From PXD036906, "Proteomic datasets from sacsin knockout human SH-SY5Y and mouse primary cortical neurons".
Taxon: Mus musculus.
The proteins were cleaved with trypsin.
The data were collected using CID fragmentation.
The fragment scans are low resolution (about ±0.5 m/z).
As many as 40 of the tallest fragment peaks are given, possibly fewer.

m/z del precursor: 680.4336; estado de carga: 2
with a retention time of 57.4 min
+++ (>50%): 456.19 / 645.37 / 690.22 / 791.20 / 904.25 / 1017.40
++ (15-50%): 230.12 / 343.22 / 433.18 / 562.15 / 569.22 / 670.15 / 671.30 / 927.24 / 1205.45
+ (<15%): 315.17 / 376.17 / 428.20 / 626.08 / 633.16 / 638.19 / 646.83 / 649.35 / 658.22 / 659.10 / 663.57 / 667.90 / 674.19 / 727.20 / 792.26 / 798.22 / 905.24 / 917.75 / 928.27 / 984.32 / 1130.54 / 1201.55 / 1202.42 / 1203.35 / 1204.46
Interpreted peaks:
a1	315.17
b1	343.22
y1	376.17
a2	428.20
y2	433.18
b2	456.19
y3	562.15
b3	569.22
y4	633.16
b4	670.15
prec-H2O 2+	671.30
y5	690.22
b5	727.20
y6	791.20
y6 M+1	792.26
b6	798.22
y7	904.25
y7 M+1	905.24
b7	927.24
b7 M+1	928.27
b8	984.32
y8	1017.40
Candidate: [TMT6plex]-LILTGAEGK[TMT6plex] (confidence 99%)
Molecular formula: C56[13C]8H112N12[15N]2O17
Cleavages seen: 8 of 8
Measured neutral mass: 1358.853 Da